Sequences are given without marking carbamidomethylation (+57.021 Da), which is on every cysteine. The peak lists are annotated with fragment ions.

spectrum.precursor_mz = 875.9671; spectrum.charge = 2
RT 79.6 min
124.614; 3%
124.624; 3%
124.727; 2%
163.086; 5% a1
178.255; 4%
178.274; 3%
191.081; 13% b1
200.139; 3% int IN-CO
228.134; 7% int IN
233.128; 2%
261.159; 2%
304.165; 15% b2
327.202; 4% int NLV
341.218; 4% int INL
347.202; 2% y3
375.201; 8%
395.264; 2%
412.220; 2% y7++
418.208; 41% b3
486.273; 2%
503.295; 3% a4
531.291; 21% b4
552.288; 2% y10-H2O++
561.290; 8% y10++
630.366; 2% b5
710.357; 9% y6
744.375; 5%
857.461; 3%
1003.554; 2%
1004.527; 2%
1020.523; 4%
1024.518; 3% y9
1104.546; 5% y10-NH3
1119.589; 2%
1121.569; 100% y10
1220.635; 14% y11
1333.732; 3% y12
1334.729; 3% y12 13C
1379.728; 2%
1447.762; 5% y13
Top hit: (+43.01)-FINLVPSNLPHEATR (confidence 90%)
PTMs: carbamylation on the N-terminus
Chemical formula: C78H123N23O23
Mass error: +2.0 ppm
Backbone bonds with an ion: 9 of 14
Source protein: Cytochrome P450 2E1 (Cyp2e1, Q05421)
Protein positions: 360-374
Protein's organism: Mus musculus
Residues whose order the peaks leave open: S7-N8, P10-E12, A13-R15

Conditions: organism=Mus musculus. The study profiles the protein composition of 80S monosomes purified from nine adult mouse tissues to look for tissue-specific ribosome heterogeneity. It also profiles testes at 1, 2, 3 and 4 weeks after birth to follow ribosome composition during testis development. Experimental condition: material: liver; time: adult; extract: 80S ribosome (monosome) proteins. Proteins were subjected to digestion with trypsin. Spectra were acquired by HCD fragmentation; the instrument was Orbitrap Fusion Lumos.